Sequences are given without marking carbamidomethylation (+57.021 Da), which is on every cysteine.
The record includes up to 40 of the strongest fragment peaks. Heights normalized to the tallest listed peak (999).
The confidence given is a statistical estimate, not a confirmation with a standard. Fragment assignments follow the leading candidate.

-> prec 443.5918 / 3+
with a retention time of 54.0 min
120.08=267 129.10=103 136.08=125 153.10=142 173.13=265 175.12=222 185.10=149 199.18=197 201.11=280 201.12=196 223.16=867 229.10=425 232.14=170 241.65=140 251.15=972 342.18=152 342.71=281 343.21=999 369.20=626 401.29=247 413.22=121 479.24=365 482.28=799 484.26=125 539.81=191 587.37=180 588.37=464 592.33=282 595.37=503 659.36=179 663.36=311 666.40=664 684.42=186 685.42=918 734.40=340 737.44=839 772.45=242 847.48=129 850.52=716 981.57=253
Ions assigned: y1 +R (175.12), y2 +G (232.14), y3 +H (369.20), y3^2 (185.10), y4 +L (482.28), y4^2 (241.65), y5 +L (595.37), y6 +A (666.40), y7 +A (737.44), y8 +I (850.52), y9 +M (981.57), y10^2 +P (539.81), b2 +HL (251.15), b4 +PM (479.24), b5 +I (592.33), b6 +A (663.36), b7 +A (734.40), b8 +L (847.48), a2 (223.16), internal PM-CO (201.11), internal PM (229.10), internal LPM (342.18), internal PMIA (413.22)
Peptide candidates:
#1 HLPMIAALLHGR (0.99)
Chemical formula: C60H101N19O13S
Protein: Integrator complex subunit 1 (INTS1, Q8N201)
Position in protein: 1880-1891
Measured neutral mass: 1327.754 Da
Stretches of unproven order: H1-L2
Probable second peptide in the scan: ISPWLLR (2+), giving b2 (201.12), y3 (401.29), b4 (484.26), y4 (587.37), y5 (684.42)

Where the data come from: Origin (species): Homo sapiens. Recorded for this sample: strain: JVM2; material: nuclear protein extract; genotype: BioID2-SOX11 fusion; treatment: doxycycline 0.1 ug/mL and biotin 50 uM; time: 24 h; extract: streptavidin pull-down of biotinylated proteins. The protease used was trypsin. Fragmentation was carried out by HCD, with Orbitrap Fusion Lumos as the instrument.